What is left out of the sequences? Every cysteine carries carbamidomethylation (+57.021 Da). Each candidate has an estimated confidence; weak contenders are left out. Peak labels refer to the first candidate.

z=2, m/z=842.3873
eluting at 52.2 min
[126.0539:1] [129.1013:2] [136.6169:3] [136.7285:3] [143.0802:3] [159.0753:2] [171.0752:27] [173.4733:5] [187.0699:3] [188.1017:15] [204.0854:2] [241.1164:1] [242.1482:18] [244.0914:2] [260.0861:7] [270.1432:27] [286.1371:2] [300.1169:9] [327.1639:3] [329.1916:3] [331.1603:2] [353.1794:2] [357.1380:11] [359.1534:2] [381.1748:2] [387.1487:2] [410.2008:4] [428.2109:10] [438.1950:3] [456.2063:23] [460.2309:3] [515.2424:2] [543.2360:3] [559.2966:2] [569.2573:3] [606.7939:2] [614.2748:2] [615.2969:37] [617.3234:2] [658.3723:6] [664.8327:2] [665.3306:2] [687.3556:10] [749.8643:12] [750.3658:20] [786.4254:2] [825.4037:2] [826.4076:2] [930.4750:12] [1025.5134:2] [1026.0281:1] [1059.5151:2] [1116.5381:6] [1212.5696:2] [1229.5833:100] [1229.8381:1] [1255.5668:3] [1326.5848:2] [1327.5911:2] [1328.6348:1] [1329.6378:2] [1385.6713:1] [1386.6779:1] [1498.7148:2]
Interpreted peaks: 658.3723 [y6], 260.0861 [b3 +SGD], 359.1534 [b4 +V], 129.1013 [y1-H2O], 331.1603 [a4]
Assignment: SGDVASCYADPTLAEK
Est. probability: 60%
Measured neutral mass: 1682.760 Da

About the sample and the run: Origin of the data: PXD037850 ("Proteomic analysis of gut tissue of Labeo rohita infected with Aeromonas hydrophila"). The sample was prepared from Labeo rohita. Recorded for this sample: material: intestine tissue; treatment: vehicle (PBS injection); time: 48 hours post infection. Digestion enzyme: trypsin. The peptide ions were fragmented by HCD; the mass spectrometer was Orbitrap Fusion.